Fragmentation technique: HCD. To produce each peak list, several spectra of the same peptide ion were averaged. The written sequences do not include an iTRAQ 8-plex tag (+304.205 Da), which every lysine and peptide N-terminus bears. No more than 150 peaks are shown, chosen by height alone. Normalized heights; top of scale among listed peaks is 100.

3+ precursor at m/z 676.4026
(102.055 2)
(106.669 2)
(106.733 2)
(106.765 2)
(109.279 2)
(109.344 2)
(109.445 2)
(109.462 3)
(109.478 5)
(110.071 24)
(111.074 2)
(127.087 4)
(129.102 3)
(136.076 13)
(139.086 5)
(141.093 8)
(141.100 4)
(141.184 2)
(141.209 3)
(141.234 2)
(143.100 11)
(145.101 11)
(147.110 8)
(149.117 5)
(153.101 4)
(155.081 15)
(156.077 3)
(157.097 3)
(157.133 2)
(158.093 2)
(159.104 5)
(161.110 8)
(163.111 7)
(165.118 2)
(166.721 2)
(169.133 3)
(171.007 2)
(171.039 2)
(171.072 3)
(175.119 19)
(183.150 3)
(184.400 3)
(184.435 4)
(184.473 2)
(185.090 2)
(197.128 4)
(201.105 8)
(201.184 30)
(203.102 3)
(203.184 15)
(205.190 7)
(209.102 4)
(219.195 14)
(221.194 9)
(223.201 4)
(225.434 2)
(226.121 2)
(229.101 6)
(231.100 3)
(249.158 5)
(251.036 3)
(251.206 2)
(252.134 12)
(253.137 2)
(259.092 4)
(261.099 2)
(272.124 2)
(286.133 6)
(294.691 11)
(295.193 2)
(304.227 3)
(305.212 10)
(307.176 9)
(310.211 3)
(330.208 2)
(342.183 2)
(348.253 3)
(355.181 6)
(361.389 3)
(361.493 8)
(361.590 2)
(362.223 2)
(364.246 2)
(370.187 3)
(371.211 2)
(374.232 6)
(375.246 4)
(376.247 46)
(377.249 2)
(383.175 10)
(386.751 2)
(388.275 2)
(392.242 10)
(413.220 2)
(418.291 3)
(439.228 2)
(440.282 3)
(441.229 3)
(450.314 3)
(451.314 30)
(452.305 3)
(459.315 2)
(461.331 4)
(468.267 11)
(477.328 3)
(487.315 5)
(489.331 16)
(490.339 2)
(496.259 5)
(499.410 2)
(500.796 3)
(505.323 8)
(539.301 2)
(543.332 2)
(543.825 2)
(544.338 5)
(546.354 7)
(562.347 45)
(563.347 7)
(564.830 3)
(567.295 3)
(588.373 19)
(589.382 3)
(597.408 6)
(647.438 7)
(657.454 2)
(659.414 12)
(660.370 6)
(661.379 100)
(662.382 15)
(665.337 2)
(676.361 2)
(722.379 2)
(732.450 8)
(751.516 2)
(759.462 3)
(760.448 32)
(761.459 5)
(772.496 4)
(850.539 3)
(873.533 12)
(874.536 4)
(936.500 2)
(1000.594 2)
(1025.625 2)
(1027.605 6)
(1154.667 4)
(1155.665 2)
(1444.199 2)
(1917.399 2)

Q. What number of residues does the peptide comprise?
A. 14 amino acid residues.

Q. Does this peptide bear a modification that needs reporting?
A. Modifications to report: none.

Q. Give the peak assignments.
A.
ion	m/z
H immonium	110.071
H immonium isotope	111.074
int. PGP	252.134
int. PGP isotope	253.137
int. GDV	272.124
y2 2+	294.691
y2 2+ isotope	295.193
whole tag	305.212
int. VIP	310.211
y3 2+	330.208
int. PML	342.183
a1	348.253
b1	376.247
b1 isotope	377.249
int. PGPM	383.175
y4 2+	386.751
int. PMLA	413.220
y1	451.314
b2	489.331
b2 isotope	490.339
int. PGPML	496.259
y6 2+	500.796
b3	546.354
int. PGPMLA	567.295
y2	588.373
y2 isotope	589.382
y3	659.414
b4	661.379
b4 isotope	662.382
a5	732.450
b5	760.448
b5 isotope	761.459
y4	772.496
b6	873.533
b6 isotope	874.536
y6	1000.594
b8	1027.605
y8	1154.667
y8 isotope	1155.665

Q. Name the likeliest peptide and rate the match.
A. AIGDVIPGPMLAHK
Estimated confidence: near certain